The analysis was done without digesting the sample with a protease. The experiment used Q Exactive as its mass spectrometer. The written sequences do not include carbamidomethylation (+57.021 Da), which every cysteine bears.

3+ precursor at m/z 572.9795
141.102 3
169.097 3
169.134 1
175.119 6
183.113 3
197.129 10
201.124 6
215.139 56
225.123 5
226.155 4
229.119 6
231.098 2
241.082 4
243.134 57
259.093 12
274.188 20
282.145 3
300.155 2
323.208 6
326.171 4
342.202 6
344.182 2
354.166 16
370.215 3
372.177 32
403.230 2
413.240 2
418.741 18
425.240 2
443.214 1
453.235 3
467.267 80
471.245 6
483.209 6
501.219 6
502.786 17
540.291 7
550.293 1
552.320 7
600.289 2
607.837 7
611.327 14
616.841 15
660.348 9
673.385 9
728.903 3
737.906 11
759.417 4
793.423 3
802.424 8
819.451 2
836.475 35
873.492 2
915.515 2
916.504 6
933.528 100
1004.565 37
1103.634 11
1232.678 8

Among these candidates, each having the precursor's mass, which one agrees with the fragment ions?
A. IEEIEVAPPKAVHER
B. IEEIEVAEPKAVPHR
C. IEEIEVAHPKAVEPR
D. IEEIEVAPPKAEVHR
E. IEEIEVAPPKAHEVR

E, namely IEEIEVAPPKAHEVR. Matched b and y ions by option: 19 for A, 14 for B, 14 for C, 19 for D and 21 for E.

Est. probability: 99%
Ion assignments:
175.12,y1+
274.19,y2+
403.23,y3+
540.29,y4+
611.33,y5+
370.22,y6++
836.48,y7+
418.74,y7++
933.53,y8+
467.27,y8++
1004.57,y9+
502.79,y9++
1103.63,y10+
552.32,y10++
1232.68,y11+
616.84,y11++
673.39,y12++
737.91,y13++
802.42,y14++
243.13,b2+
372.18,b3+
819.45,y7-NH3+
915.52,y8-H2O+
916.50,y8-NH3+
607.84,y11-H2O++
728.90,y13-H2O++
793.42,y14-H2O++
225.12,b2-H2O+
354.17,b3-H2O+
215.14,a2+
344.18,a3+
141.10,int. AP-CO
169.10,int. AP
201.12,int. EV-CO
226.16,int. PK
229.12,int. EV
231.10,int. EE-CO
241.08,int. EE-H2O
259.09,int. EE
282.15,int. EVA-H2O
300.16,int. EVA
323.21,int. PPK
342.20,int. IEV
413.24,int. IEVA
471.25,int. EIEV
501.22,int. EEIE
660.35,int. PPKAHE